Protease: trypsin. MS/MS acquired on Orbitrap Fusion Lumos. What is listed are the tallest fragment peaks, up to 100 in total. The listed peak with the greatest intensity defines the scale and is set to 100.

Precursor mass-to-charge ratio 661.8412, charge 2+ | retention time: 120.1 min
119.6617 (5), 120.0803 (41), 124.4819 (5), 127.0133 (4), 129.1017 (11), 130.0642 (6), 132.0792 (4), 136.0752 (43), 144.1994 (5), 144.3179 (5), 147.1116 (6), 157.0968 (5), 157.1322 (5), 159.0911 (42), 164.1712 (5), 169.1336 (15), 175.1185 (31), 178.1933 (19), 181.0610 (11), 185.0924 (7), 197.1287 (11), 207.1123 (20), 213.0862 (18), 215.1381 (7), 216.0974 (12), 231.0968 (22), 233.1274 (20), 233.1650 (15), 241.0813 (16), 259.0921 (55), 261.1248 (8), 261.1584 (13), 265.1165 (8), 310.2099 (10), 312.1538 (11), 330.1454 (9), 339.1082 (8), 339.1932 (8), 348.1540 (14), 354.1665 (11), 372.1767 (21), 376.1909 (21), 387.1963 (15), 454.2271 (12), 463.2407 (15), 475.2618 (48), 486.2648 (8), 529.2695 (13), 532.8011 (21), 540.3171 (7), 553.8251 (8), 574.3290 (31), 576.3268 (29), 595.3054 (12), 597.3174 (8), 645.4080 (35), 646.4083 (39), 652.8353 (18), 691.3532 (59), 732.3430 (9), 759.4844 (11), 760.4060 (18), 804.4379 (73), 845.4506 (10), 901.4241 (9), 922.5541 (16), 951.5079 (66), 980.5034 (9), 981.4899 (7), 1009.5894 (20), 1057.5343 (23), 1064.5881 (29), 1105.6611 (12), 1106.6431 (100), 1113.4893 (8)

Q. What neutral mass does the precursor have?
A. That works out to 1321.668 Da: (m/z − 1.00728) × 2.

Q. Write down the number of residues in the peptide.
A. The peptide is 10 residues long.

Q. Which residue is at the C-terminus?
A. Arginine, i.e. R.

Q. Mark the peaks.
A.
y1 +R 175.1185
y3 +C(cam)K 463.2407
y4 +L 576.3268
y5 +D 691.3532
y6 +L 804.4379
y7 +F 951.5079
y8 +L 1064.5881
y8 2+ 532.8011
y9 2+ +E 597.3174
b2 +EE 259.0921
b3 +L 372.1767
b2-H2O 241.0813
b3-H2O 354.1665
a2 231.0968
precursor-H2O 2+ 652.8353
Imm-F 120.0803

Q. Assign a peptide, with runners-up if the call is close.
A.
1) EELFLDLC(cam)KR, near certain

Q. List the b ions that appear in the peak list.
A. b2 and b3.

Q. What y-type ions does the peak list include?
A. y1, y3, y4, y5, y6, y7, y8 and y9.